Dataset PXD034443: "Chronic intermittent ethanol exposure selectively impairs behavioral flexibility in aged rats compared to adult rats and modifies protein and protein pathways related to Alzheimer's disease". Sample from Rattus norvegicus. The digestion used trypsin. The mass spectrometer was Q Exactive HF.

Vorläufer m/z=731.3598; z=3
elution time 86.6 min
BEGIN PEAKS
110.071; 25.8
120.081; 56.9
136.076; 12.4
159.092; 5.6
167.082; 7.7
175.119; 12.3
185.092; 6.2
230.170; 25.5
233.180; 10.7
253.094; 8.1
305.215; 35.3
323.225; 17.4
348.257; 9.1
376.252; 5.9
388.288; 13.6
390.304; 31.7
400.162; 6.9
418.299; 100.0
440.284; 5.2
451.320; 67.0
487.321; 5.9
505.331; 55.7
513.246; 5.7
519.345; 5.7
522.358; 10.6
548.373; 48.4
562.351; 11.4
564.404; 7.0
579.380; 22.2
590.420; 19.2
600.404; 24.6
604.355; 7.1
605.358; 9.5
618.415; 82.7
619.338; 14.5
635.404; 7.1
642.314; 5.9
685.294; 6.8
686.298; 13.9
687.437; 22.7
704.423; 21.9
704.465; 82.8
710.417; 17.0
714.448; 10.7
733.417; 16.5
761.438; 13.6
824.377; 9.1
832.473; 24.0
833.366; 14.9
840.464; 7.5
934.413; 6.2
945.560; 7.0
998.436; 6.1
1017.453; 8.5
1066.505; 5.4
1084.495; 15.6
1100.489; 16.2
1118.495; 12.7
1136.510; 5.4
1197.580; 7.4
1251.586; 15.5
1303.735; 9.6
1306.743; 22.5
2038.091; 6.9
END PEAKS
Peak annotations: y1 = 451.320, y2 = 579.380, y3 = 710.417, b2 = 253.094, b3 = 400.162, b4 = 513.246, b6 = 685.294, y2-NH3 = 562.351, Imm-H = 110.071, Imm-F = 120.081, whole tag = 305.215
Proposed sequence: HDFIGDFTTTFAEMQK(tmtpro)
Posterior probability: 90%
Molecular formula: C93[13C]7H147N21[15N]2O30S; Precursor error: -0.2 ppm; Explained intensity: 22%; Residues whose order the peaks leave open: H1-D2, G5-D6, F7-E13